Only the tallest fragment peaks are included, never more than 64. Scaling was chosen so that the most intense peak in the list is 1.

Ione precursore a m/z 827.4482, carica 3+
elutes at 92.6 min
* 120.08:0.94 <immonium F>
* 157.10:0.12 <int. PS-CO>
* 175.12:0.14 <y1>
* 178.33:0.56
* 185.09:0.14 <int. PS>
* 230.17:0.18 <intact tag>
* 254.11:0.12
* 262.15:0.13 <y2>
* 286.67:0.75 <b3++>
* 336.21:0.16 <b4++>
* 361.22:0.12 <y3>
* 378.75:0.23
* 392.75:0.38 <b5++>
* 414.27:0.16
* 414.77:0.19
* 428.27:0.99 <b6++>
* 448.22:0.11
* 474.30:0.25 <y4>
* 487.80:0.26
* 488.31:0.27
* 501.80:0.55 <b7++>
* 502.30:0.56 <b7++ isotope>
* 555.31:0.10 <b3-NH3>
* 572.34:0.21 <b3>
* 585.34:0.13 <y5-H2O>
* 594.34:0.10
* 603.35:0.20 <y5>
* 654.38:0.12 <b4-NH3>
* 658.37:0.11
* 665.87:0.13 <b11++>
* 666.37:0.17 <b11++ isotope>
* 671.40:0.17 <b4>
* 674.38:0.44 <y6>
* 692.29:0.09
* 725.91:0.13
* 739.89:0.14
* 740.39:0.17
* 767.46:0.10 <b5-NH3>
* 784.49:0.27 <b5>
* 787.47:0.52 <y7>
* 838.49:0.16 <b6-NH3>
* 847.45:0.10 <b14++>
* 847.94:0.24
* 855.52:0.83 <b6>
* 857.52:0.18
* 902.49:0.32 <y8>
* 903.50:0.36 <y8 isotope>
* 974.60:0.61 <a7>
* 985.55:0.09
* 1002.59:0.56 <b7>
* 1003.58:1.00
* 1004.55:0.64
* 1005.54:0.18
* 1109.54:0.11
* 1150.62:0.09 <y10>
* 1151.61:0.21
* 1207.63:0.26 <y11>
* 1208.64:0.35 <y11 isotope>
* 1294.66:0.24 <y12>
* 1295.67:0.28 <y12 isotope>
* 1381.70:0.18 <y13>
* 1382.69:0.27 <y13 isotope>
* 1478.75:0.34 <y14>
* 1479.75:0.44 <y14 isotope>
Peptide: [TMT6plex]-RADVLAFPSSGFTDLAEIVSR - almost certain, 99%
Modifications: a TMT 6/10/11-plex tag on the N-terminus; Chemical formula: C108[13C]4H179N28[15N]O34; Calculated mass: 2479.3274 Da; Matched intensity: 72%; Bond coverage: 17 of 20; Protein: Patatin-like phospholipase domain-containing protein 6 (PNPLA6, Q8IY17); Location: 1280-1300; Species: Homo sapiens; Neutral mass: 2479.323 Da

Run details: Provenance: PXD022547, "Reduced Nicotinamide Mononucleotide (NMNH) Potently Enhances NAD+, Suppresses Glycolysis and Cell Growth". The sample was taken from Homo sapiens. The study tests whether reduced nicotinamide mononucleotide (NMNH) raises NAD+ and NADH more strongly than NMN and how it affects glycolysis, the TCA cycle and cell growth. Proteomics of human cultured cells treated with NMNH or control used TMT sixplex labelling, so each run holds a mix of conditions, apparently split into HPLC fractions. For digestion, trypsin was used. The instrument was Orbitrap Fusion Lumos, and the fragmentation method was HCD.